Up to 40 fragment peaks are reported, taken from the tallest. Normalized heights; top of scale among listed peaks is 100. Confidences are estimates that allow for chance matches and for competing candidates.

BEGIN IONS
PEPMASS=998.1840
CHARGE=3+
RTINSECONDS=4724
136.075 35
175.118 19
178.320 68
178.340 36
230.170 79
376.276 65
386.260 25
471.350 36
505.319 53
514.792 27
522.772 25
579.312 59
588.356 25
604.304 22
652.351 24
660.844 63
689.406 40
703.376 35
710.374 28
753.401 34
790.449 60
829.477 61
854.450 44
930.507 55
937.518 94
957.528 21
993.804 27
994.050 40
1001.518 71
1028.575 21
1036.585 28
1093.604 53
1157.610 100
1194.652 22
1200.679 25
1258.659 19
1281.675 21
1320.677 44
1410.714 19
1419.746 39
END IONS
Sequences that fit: {"IK[TMT6plex]WGDAGAEYVVESTGVFTTM[Oxidation]EK[TMT6plex]": "confident, 99%"}
Mods: a TMT 6/10/11-plex tag on K2, oxidation on M21 and a TMT 6/10/11-plex tag on K23; Formula: C129[13C]8H212N28[15N]2O42S; Calculated monoisotopic mass: 2991.5305 Da; Intensity explained: 75%; Bond coverage: 14 of 22; Species: Homo sapiens; Precursor neutral mass: 2991.530 Da
Matched peaks: 376.28 = y1 | 505.32 = y2 | 652.35 = y3 | 753.40 = y4 | 854.45 = y5 | 1001.52 = y6 | 1258.66 = y9 | 471.35 = b2 | 829.48 = b5 | 957.53 = b7 | 1028.58 = b8 | 514.79 = b8 2+ | 1157.61 = b9 | 579.31 = b9 2+ | 1320.68 = b10 | 660.84 = b10 2+ | 1419.75 = b11 | 710.37 = b11 2+ | 588.36 = y3-CH4SO | 689.41 = y4-CH4SO | 790.45 = y5-CH4SO | 937.52 = y6-CH4SO | 1036.59 = y7-CH4SO | 1093.60 = y8-CH4SO | 1194.65 = y9-CH4SO | 136.08 = imm(Y) | 230.17 = intact tag

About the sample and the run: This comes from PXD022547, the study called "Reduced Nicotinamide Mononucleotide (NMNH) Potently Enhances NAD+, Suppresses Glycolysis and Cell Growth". The sample was taken from Homo sapiens. The digestion used trypsin. For these measurements the instrument was Orbitrap Fusion Lumos and fragmentation was done by HCD.